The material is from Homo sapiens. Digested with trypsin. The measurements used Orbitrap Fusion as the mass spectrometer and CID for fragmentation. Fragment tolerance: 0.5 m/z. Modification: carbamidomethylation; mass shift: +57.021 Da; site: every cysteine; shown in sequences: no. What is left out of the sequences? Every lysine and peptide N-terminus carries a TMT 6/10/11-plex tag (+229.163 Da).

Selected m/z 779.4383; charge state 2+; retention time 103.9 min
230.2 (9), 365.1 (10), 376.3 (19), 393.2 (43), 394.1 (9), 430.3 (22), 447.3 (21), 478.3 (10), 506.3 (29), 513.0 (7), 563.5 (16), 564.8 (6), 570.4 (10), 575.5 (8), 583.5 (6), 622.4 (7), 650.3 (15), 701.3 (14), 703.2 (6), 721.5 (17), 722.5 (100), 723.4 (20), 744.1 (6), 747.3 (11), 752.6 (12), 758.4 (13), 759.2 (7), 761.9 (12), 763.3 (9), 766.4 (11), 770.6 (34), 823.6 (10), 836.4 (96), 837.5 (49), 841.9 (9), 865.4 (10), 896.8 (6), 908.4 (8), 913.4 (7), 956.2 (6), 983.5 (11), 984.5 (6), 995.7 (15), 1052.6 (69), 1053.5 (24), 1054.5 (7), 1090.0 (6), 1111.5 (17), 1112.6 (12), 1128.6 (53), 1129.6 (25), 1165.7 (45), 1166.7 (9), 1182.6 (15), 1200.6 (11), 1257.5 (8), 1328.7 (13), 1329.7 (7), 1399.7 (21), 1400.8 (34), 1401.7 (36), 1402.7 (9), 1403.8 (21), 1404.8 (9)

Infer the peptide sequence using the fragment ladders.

The precursor, m/z 779.4383 with charge state 2+, has neutral mass 1556.862 Da.

y series from the C-terminal end, starting value H2O + H+ (19.018):
y1 376.3: +357.3 = K(+229.16)
y2 447.3: +71.0 = A
y3 575.5: +128.2 = Q
y4 722.5: +147.0 = F
y5 837.5: +115.0 = D
y6 908.4: +70.9 = A
y7 995.7: +87.3 = S
y8 1052.6: +56.9 = G
y9 1165.7: +113.1 = L/I
Last y ion to MH+: 392.2 = Y with the terminal +229.16

Reading the b ions from the N-terminus, with a proton (1.007) as the start:
b1 393.2: +392.2 = Y with the terminal +229.16
b2 506.3: +113.1 = L/I
b3 563.5: +57.2 = G
b4 650.3: +86.8 = S
b5 721.5: +71.2 = A
b6 836.4: +114.9 = D
b7 983.5: +147.1 = F
b8 1111.5: +128.0 = Q
b9 1182.6: +71.1 = A
Difference between MH+ less water and the last b ion: 357.3 = K(+229.16)

With a calculated mass of 1556.860 Da, YIGSADFQAK is the matched peptide. These steps cannot tell L from I.

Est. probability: 99%
Ions assigned: 365.1: a1, 376.3: y1, 393.2: b1, 394.1: b1+i, 430.3: y2-17, 447.3: y2, 478.3: a2, 506.3: b2, 563.5: b3, 575.5: y3, 583.5: y9(2+), 622.4: a4, 650.3: b4, 721.5: b5, 722.5: y4, 723.4: y4+i, 770.6: precursor-18(2+), 836.4: b6, 837.5: y5, 908.4: y6, 983.5: b7, 984.5: b7+i, 995.7: y7, 1052.6: y8, 1053.5: y8+i, 1111.5: b8, 1112.6: b8+i, 1165.7: y9, 1166.7: y9+i, 1182.6: b9